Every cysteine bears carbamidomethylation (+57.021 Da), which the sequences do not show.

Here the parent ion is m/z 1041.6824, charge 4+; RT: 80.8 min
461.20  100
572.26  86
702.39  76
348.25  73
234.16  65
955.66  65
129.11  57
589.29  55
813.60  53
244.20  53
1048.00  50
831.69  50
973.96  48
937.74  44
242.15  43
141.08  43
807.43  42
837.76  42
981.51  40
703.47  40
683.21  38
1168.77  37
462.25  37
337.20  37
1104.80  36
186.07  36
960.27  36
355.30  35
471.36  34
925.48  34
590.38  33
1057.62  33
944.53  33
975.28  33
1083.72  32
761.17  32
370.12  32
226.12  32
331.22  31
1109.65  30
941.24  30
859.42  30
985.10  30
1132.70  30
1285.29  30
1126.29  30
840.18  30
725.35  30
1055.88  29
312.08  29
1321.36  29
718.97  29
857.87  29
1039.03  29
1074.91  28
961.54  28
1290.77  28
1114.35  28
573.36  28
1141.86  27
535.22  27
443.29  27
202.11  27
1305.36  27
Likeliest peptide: ANSDTSDGTSTFRDHDEEEQEAT[+79.9663]DEDENQQIQLNSK (confidence 15%); else ANS[+79.9663]DTSDGTSTFRDHDEEEQEATDEDENQQIQLNSK (confidence 15%); else ANSDTSDGTS[+79.9663]TFRDHDEEEQEATDEDENQQIQLNSK (confidence 10%); else ANSDTS[+79.9663]DGTSTFRDHDEEEQEATDEDENQQIQLNSK (confidence 5%)
Neutral mass: 4162.700 Da
Labelled peaks under the best match:
mz,ion
234.16,y(2)
348.25,y(3)
461.20,y(4)
589.29,y(5)
702.39,y(6)
186.07,b(2)
1048.00,b(19)^2
129.11,y(1)-H2O
443.29,y(4)-H2O
857.87,y(15)-H3PO4^2
370.12,b(4)-H2O
1039.03,b(19)-H2O^2
462.25,y(4) iso1
703.47,y(6) iso1

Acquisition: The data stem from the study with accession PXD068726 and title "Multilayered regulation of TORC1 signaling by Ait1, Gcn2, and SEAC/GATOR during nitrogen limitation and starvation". Source organism: Saccharomyces cerevisiae. The protease here was trypsin. MS/MS acquired on Orbitrap Fusion Lumos. MS2 resolution: low (0.5 m/z tolerance).